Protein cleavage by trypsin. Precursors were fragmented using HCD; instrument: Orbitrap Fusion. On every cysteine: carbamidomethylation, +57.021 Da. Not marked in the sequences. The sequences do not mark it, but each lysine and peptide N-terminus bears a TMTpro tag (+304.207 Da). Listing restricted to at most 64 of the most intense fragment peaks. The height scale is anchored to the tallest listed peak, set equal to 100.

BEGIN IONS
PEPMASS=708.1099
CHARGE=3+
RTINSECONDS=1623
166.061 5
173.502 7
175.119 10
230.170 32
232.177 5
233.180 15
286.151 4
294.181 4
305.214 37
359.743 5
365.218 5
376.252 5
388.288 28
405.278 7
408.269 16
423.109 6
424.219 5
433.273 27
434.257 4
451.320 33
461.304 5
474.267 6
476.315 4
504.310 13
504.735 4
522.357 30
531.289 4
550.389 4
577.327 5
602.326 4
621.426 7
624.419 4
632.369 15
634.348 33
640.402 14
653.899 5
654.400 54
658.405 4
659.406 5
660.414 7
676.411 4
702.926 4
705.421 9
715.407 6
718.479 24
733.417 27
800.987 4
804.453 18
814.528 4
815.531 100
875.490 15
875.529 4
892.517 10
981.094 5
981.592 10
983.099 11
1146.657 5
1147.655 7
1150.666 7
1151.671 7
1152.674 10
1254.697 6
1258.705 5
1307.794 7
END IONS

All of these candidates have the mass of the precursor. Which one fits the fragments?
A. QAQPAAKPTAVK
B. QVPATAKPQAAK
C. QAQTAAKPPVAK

It's C: QAQTAAKPPVAK.

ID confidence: 99%
Marked peaks: 815.531 y5 | 654.400 b7^2 | 305.214 cleaved tag | 451.320 y1 | 522.357 y2 | 433.273 b1 | 733.417 b4 | 718.479 y4 | 804.453 b5 | 408.269 y5^2 | 875.490 b6 | 632.369 b3 | 504.310 b2 | 705.421 a4 | 1307.794 b7 | 621.426 y3 | 405.278 a1 | 715.407 b4-H2O | 359.743 y4^2 | 365.218 internal PPVA | 294.181 internal PPV | 702.926 b8^2 | 624.419 y6^2 | 800.987 b10^2 | 476.315 a2